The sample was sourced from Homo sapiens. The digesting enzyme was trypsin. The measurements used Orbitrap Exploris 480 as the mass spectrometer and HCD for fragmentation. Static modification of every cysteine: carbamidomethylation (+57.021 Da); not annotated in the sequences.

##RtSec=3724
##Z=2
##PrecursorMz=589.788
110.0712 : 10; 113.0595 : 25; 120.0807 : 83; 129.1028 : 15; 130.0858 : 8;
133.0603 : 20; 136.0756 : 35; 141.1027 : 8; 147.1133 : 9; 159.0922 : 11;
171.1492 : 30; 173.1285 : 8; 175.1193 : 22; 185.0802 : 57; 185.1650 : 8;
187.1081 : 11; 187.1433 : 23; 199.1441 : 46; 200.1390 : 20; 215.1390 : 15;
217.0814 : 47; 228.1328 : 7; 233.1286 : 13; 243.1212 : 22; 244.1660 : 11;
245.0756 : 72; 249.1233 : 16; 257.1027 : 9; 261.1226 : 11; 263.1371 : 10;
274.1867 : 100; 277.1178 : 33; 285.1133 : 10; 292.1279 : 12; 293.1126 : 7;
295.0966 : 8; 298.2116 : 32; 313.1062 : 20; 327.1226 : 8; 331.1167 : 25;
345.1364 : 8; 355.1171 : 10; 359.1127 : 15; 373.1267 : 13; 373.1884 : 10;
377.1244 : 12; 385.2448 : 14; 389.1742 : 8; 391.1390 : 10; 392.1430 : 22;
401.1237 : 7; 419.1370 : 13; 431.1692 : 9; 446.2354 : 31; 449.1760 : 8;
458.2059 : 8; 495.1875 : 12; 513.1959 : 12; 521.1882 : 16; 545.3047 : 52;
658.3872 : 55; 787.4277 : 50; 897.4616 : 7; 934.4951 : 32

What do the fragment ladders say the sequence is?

The neutral mass is 1177.561 Da for the 2+ precursor at m/z 589.788.

y ladder (C-terminus first), start = water + proton (19.018):
y1 175.1193: +156.1015 = R
y2 274.1867: +99.0674 = V
y4 446.2354: +172.0487 = a gap consistent with D + G
y5 545.3047: +99.0693 = V
y6 658.3872: +113.0825 = L/I
y7 787.4277: +129.0405 = E
y8 934.4951: +147.0674 = F
Last y ion to whole peptide (MH+): 244.07 = a gap consistent with D + E, or M(+15.99) + P

b ladder from the N-terminus, baseline proton = 1.007:
b2 245.0756: +244.0683 = a gap consistent with D + E, or M(+15.99) + P
b3 392.1430: +147.0674 = F
b4 521.1882: +129.0452 = E

These steps get as far as (244.0683 Da)FELV(172.0487 Da)VR, leaving the gaps open. L = Leu or Ile.

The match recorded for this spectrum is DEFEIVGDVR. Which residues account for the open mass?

244.0683 Da is DE, whose residues add up to 244.070.
172.0487 Da is GD, whose residues add up to 172.048.
Its calculated mass is 1177.562 Da, and the precursor gives 1177.561.

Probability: 99%
Fragment annotation:
mz,ion
175.1193,y_1
274.1867,y_2
446.2354,y_4
545.3047,y_5
658.3872,y_6
787.4277,y_7
934.4951,y_8
245.0756,b_2
392.1430,b_3
521.1882,b_4
217.0814,a_2
249.1233,internal EF-CO
277.1178,internal EF
120.0807,imm(F)